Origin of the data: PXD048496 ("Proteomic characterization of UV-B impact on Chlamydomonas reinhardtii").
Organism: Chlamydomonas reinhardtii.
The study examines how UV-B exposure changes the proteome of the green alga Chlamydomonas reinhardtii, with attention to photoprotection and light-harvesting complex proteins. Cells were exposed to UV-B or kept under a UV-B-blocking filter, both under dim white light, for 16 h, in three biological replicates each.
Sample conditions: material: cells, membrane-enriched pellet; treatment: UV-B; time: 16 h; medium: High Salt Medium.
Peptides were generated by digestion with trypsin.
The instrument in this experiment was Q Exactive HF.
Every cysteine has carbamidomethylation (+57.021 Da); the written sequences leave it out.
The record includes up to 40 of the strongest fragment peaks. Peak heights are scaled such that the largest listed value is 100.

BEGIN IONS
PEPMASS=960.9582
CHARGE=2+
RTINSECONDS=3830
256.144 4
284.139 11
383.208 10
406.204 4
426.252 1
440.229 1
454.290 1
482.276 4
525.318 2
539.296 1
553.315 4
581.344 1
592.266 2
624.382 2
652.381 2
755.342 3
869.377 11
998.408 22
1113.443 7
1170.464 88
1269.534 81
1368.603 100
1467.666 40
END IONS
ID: GLPWVVVGDENYGEGSSR (prob. 0.99)
Calculated mass: 1919.9014 Da | Explained intensity: 98% | Bond coverage: 9 of 17 | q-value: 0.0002 | Source protein: Aconitate hydratase, mitochondrial (CHLRE_01g042750v5, A0A2K3E7I5) | Taxon: Chlamydomonas reinhardtii
Peak annotations: y(4) 406.204 | y(6) 592.266 | y(8) 869.377 | y(9) 998.408 | y(10) 1113.443 | y(11) 1170.464 | y(12) 1269.534 | y(13) 1368.603 | y(14) 1467.666 | b(5) 553.315 | b(6) 652.381 | a(5) 525.318 | a(6) 624.382 | internal PW-CO 256.144 | internal PW 284.139 | internal PWV 383.208 | internal PWVV 482.276 | internal PWVVV 581.344